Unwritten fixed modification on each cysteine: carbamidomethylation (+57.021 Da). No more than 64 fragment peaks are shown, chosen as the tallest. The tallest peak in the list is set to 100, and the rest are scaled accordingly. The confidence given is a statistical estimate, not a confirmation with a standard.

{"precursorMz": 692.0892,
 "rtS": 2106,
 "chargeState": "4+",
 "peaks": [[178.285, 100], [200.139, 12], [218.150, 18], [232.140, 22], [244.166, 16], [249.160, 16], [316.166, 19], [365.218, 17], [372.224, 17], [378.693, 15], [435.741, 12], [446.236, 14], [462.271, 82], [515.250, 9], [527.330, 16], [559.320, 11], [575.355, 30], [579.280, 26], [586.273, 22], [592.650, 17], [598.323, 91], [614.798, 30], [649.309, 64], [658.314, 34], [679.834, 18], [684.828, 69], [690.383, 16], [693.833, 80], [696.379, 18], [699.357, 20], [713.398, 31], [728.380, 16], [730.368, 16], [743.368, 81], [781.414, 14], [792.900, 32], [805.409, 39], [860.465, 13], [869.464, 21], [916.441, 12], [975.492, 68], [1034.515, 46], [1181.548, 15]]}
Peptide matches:
1. YREHLGLCQASAVVM(ox)TQDDLPFAK	secure, 99%
Elemental formula: C120H189N33O38S2; Explained intensity: 61%; Bonds covered: 18 of 23; Protein match: UDP-3-O-(3-hydroxymyristoyl)glucosamine N-acyltransferase (lpxD, P65323); Precursor neutral mass: 2764.328 Da; Order not shown by the fragments: Y1-H4, T16-Q17, A23-K24
Fragment annotation: {"y2": 218.150, "y3": 365.218, "y4": 462.271, "y5": 575.355, "y6": 690.383, "y7": 805.409, "y9": 1034.515, "y10": 1181.548, "b4": 586.273, "b5": 699.357, "b6++": 378.693, "b7": 869.464, "b8++": 515.250, "b9++": 579.280, "b10++": 614.798, "b11++": 658.314, "b12++": 693.833, "b13++": 743.368, "b14++": 792.900, "y2-H2O": 200.139, "y8-NH3": 916.441, "b11-H2O++": 649.309, "b12-H2O++": 684.828, "internal-PFA": 316.166}

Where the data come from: Taxonomy: Escherichia coli. The study develops and validates false-discovery-rate estimation for protein-protein interactions identified by crosslinking mass spectrometry in E. coli. In this dataset, complexes affinity-purified from E. coli K12 strains with endogenously SPA-tagged RpoB, NusG or YacL were crosslinked with the photoactivatable crosslinker sulfo-SDA. Crosslinked peptides were separated by size exclusion and acquired per fraction in duplicate injections to map the binding site of YacL on RNA polymerase. Sample conditions: run type: fraction series; strain: K12; material: affinity pull-down eluate from cell lysate; genotype: SPA-tagged yacL; treatment: anti-FLAG pull-down, bait YacL; extract: sulfo-SDA crosslinked tryptic peptides, peptide size exclusion fraction; fraction: SEC fraction 07. The protease used was trypsin. Instrument for these spectra: Orbitrap Fusion Lumos.